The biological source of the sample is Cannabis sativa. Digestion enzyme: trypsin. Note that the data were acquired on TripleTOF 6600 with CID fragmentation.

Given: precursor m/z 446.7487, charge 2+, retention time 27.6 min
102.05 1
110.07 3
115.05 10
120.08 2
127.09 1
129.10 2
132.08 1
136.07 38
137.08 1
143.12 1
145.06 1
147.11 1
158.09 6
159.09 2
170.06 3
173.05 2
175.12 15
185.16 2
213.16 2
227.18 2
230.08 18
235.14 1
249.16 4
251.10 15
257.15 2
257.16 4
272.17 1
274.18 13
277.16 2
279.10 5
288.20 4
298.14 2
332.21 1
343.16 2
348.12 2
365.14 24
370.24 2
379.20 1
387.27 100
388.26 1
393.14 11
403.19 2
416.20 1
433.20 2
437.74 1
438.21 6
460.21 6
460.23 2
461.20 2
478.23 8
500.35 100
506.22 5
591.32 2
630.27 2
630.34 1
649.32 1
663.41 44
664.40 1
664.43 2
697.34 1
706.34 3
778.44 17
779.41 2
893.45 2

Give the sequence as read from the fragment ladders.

Taking the precursor at m/z 446.7487 with its charge of 2+, we get a neutral mass of 891.483 Da.

Take water plus a proton (19.018) as the start and read the y series from the C-terminus:
y1 175.12: +156.10 = R
y2 274.18: +99.06 = V
y3 387.27: +113.09 = L/I
y4 500.35: +113.08 = L/I
y5 663.41: +163.06 = Y
y6 778.44: +115.03 = D
MH+ minus the last y ion: 114.05 = a mass that would fit N, or G + G

b ladder (N-terminus first), start = proton (1.007):
b 115.05: +114.04 = a mass that would fit N, or G + G
b 230.08: +115.03 = D
b 393.14: +163.06 = Y
b 506.22: +113.08 = L/I
Whole peptide (MH+, less water) minus the last b ion: 368.26 = a gap, left open

The steps fix <114.04>DYLLVR, where a mass stands for residues that they leave open. Leu and Ile weigh the same, so both are written L.

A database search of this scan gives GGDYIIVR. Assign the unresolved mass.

GG weighs 114.043, for the gap of 114.04.
Whole peptide: calculated 891.481 Da, measured 891.483.

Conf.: secure
Labelled peaks:
| m/z | ion |
|---|---|
| 175.12 | y1+ |
| 274.18 | y2+ |
| 387.27 | y3+ |
| 500.35 | y4+ |
| 663.41 | y5+ |
| 332.21 | y5++ |
| 778.44 | y6+ |
| 115.05 | b2+ |
| 230.08 | b3+ |
| 393.14 | b4+ |
| 506.22 | b5+ |
| 158.09 | y1-NH3+ |
| 257.16 | y2-NH3+ |
| 370.24 | y3-NH3+ |
| 365.14 | a4+ |
| 478.23 | a5+ |
| 437.74 | prec-H2O++ |
| 145.06 | internal-GD-CO |
| 173.05 | internal-GD |
| 251.10 | internal-DY-CO |
| 279.10 | internal-DY |
| 136.07 | Y immonium |